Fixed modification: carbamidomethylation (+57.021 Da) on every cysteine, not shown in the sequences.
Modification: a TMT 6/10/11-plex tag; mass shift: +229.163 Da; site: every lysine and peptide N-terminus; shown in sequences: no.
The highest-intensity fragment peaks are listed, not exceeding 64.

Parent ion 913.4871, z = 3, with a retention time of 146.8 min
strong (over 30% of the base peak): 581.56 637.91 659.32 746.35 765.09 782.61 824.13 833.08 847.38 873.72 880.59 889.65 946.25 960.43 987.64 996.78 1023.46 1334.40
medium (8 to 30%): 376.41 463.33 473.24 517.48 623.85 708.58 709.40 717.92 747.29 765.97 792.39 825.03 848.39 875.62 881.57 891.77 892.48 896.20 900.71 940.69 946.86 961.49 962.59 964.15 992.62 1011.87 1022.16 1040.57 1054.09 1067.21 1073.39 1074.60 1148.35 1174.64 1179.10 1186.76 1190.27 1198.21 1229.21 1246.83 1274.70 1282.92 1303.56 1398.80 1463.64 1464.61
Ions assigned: y4 at 473.24, y6 +GE at 659.32, y7 +S at 746.35, y8 +T at 847.38, y9 +L at 960.43, y10 +I at 1073.39, y11 +T at 1174.64, y12 +E at 1303.56, y13 +C at 1463.64, y21(2+) at 1198.21, b5 at 792.39, b7(2+) +IQ at 517.48, b8(2+) +Q at 581.56, b9 +I at 1274.70, b9(2+) at 637.91, b10(2+) +C at 717.92, b11(2+) +E at 782.61, b12(2+) +T at 833.08, b13(2+) +I at 889.65, b14(2+) +L at 946.25, b15(2+) +T at 996.78, b19(2+) at 1190.27, b20(2+) +L at 1246.83, b12-H2O(2+) at 824.13, b13-H2O(2+) at 880.59, b15-H2O(2+) at 987.64, y7 iso1 at 747.29, y8 iso1 at 848.39, y9 iso1 at 961.49
First choice: IPQSHIQQICETILTSGENLAR at M+1
Conf.: 0.90
Modifications: only the fixed ones
Formula: C114[13C]4H198N33[15N]O38S
Bond coverage: 15 of 21
Source protein: Glutathione S-transferase LANCL1 (LANCL1, O43813)
Residues: 174-195
Observed mass: 2737.439 Da (M+1 peak)

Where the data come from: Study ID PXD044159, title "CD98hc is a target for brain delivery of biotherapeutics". In terms of species, the sample is from Homo sapiens. Proteolytic enzyme: trypsin. Instrument and fragmentation method: Orbitrap Fusion, CID. Expect fragment mass errors of up to 0.5 m/z.